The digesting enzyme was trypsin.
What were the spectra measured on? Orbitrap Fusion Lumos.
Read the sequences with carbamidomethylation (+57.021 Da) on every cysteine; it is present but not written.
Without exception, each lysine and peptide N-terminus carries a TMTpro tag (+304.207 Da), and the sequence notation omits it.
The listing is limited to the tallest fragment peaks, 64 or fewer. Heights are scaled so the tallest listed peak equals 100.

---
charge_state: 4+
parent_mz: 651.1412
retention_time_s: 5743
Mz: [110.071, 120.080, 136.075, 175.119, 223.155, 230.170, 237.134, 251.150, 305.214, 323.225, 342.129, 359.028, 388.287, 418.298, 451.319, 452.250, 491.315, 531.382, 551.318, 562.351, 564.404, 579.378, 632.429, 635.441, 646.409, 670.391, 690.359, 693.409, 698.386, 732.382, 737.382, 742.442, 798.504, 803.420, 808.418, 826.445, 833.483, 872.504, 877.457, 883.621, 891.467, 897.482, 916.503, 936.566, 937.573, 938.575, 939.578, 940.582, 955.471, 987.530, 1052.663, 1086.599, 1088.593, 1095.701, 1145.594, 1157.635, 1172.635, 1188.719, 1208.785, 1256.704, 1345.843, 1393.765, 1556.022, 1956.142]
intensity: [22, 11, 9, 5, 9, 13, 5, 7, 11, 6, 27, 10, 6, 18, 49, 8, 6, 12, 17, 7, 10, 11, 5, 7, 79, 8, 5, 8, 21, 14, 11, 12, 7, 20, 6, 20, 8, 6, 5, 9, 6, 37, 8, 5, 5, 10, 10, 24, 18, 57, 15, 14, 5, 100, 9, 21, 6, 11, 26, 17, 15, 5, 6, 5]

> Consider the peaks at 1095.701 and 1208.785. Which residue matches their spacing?
Subtraction gives 113.084, which matches the residue mass of leucine or isoleucine (L/I) (113.084).

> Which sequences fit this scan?
LLDPEDVAVHLPDKK
Probability: 0.99

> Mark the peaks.
110.071 immonium H, 223.155 HL-CO internal, 237.134 VH internal, 251.150 HL internal, 305.214 tag ion, 342.129 DPE internal, 418.298 b1, 451.319 y1, 491.315 y3-NH3++, 531.382 b2, 646.409 b3, 872.504 b5, 883.621 y2, 987.530 b6, 1086.599 b7, 1095.701 y4, 1157.635 b8, 1208.785 y5, 1256.704 b9, 1345.843 y6, 1393.765 b10, 1956.142 y12
Another precursor seems to contribute: SVMDATQIAGLNCLR (3+, m/z 651.68): 175.119 y1, 732.382 y6, 737.382 b4, 803.420 y7, 808.418 b5, 916.503 y8